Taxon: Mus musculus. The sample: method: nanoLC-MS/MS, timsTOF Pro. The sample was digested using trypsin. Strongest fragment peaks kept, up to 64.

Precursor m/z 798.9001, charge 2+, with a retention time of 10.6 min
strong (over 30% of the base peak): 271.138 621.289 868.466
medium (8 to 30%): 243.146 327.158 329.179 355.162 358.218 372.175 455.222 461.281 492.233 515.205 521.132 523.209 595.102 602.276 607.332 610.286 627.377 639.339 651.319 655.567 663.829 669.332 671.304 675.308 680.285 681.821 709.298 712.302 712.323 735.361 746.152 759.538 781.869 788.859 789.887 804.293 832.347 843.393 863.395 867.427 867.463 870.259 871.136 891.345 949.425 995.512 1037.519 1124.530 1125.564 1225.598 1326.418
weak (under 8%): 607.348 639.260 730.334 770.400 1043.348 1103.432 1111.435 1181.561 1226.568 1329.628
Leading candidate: [+57.0215]-NVTTEQPYFIEAK
Confidence: 0.70
Fragment annotation:
607.348: y5
770.400: y6
867.463: y7
995.512: y8
1225.598: y10
663.829: y11++
271.138: b2
602.276: b5
730.334: b6
329.179: y3-H2O
355.162: b3-NH3
455.222: b4-H2O
712.323: b6-H2O
243.146: a2
789.887: parent-H2O++